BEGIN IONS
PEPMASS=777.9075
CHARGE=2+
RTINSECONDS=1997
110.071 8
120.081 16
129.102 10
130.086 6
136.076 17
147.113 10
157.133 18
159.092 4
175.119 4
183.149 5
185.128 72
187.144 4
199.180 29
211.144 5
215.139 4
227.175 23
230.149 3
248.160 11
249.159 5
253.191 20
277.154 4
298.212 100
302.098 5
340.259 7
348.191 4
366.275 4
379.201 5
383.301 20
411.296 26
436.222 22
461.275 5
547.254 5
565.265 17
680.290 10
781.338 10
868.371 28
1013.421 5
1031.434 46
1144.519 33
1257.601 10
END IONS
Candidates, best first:
- LALIIYSTDEGMTK 99%
Modified residues: none
Precursor mass error: -0.4 ppm
Intensity explained: 87%
Precursor neutral mass: 1553.800 Da
Assignments: {"129.10": "y(1)-18", "130.09": "y(1)-17", "136.08": "imm Y", "147.11": "y(1)", "157.13": "a(2)", "185.13": "b(2)", "199.18": "internal-LI-28", "227.18": "internal-LI", "230.15": "y(2)-18", "248.16": "y(2)", "249.16": "internal-IY-28", "277.15": "internal-IY", "298.21": "b(3)", "302.10": "internal-DEG", "340.26": "internal-LII", "379.20": "y(3)", "383.30": "a(4)", "411.30": "b(4)", "436.22": "y(4)", "547.25": "y(5)-18", "565.27": "y(5)", "680.29": "y(6)", "781.34": "y(7)", "868.37": "y(8)", "1013.42": "y(9)-18", "1031.43": "y(9)", "1144.52": "y(10)", "1257.60": "y(11)"}

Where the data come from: Protein cleavage by trypsin. These are HCD spectra acquired on Q Exactive.